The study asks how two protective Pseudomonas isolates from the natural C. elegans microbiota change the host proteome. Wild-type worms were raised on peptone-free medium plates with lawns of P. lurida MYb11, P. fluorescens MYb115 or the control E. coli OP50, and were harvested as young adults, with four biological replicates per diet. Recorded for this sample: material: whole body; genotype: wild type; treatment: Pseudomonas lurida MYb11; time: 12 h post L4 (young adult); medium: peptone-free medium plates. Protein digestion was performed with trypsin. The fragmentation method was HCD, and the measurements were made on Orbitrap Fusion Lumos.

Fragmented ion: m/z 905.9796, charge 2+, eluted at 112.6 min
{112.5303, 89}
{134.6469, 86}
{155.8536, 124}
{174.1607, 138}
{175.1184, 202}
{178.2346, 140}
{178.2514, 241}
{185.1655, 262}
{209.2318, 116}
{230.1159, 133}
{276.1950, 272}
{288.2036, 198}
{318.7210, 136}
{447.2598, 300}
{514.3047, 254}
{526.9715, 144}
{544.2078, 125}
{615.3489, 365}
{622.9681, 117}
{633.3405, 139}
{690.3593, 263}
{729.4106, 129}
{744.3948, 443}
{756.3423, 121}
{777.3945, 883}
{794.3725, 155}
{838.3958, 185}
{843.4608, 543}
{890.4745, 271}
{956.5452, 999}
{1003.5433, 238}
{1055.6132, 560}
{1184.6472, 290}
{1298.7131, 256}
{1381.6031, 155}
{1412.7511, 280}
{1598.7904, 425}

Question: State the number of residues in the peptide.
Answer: Residue count: 16.

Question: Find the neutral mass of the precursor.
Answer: Applying (m/z − 1.00728) × 2 yields 1809.945 Da.

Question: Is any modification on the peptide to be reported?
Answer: No, none to report.

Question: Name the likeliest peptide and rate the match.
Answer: VIGENNEVLVETPEIR [99%]

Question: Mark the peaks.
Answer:
175.1184,y1+
185.1655,a2+
288.2036,y2+
514.3047,y4+
615.3489,y5+
744.3948,y6+
756.3423,b7+
838.3958,b8-NH3+
843.4608,y7+
956.5452,y8+
1055.6132,y9+
1184.6472,y10+
1298.7131,y11+
1412.7511,y12+
1598.7904,y14+

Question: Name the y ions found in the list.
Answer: y1, y2, y4, y5, y6, y7, y8, y9, y10, y11, y12 and y14.

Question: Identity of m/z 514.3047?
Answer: m/z 514.3047 is labelled y4+, which refers to the last 4 residues (PEIR), charge 1+.

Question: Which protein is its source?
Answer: Fibronectin type-III domain-containing protein (let-805, Q9UB28), residues 111 to 126.

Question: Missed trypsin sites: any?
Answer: None.